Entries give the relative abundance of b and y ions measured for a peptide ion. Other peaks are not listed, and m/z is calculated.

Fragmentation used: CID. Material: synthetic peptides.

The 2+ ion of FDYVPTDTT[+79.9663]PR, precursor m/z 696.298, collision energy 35
263.103 = 4 b2+
272.172 = 2 y2+
426.166 = 30 b3+
434.184 = 4 y7++
453.186 = 2 y3+
483.718 = 2 y8++
525.234 = 33 b4+
554.233 = 1 y4+
565.250 = 4 y9++
669.260 = 2 y5+
770.308 = 2 y6+
867.361 = 100 y7+
966.429 = 6 y8+
1129.493 = 1 y9+

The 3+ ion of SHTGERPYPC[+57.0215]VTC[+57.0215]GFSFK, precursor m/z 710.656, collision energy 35
225.098 = 14 b2+
264.644 = 2 y4++
294.181 = 2 y2+
326.146 = 3 b3+
423.694 = 1 y7++
464.717 = 2 b8++
512.210 = 1 b5+
585.303 = 2 y5+
593.259 = 3 b10++
601.770 = 10 y10++
642.793 = 3 b11++
668.311 = 1 b6+
683.302 = 3 y11++
693.317 = 14 b12++
731.828 = 1 y12++
745.334 = 3 y6+
773.332 = 4 b13++
809.879 = 4 y13++
846.381 = 7 y7+
874.400 = 2 y14++
875.377 = 3 b15++
902.911 = 100 y15++
928.427 = 4 b8+
945.450 = 20 y8+
953.435 = 86 y16++
992.427 = 3 b17++
1202.533 = 2 y10+

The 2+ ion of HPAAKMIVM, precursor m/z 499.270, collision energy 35
150.058 = 4 y1+
235.119 = 35 b2+
249.127 = 12 y2+
424.744 = 65 b8++
430.740 = 100 y8++
692.383 = 4 y6+
749.413 = 12 b7+
763.420 = 27 y7+
848.481 = 4 b8+
860.473 = 27 y8+

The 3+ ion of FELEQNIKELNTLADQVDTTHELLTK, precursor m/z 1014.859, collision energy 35
361.245 = 6 y3+
370.719 = 3 y6++
390.202 = 7 b3+
471.766 = 9 y8++
474.329 = 12 y4+
519.245 = 7 b4+
529.280 = 7 y9++
566.288 = 3 b9++
578.814 = 10 y10++
603.371 = 15 y5+
622.830 = 3 b10++
642.843 = 7 y11++
647.304 = 10 b5+
679.851 = 3 b11++
700.357 = 14 y12++
730.375 = 14 b12++
735.875 = 10 y13++
740.430 = 22 y6+
761.346 = 9 b6+
786.917 = 8 b13++
792.417 = 17 y14++
822.436 = 8 b14++
841.478 = 23 y7+
842.941 = 8 y15++
874.430 = 28 b7+
879.949 = 23 b15++
899.963 = 15 y16++
942.525 = 41 y8+
943.978 = 27 b16++
956.505 = 11 y17++
993.513 = 35 b17++
1002.525 = 6 b8+
1021.026 = 5 y18++
1051.026 = 2 b18++
1057.552 = 100 y9+
1085.073 = 51 y19++
1101.550 = 4 b19++
1131.568 = 12 b9+
1141.616 = 12 y20++
1152.074 = 6 b20++
1156.621 = 46 y10+
1198.637 = 24 y21++
1220.603 = 14 b21++
1244.652 = 24 b10+
1262.666 = 13 y22++
1284.679 = 28 y11+
1327.188 = 13 y23++
1341.667 = 36 b23++
1358.695 = 14 b11+
1383.730 = 15 y24++
1398.208 = 43 b24++
1399.706 = 58 y12+
1448.251 = 2 y25++
1448.732 = 18 b25++
1459.743 = 8 b12+
1470.743 = 48 y13+
1572.827 = 11 b13+
1583.828 = 4 y14+
1643.864 = 10 b14+
1684.875 = 2 y15+
1758.891 = 16 b15+
1798.918 = 2 y16+
1886.949 = 2 b16+
1986.018 = 3 b17+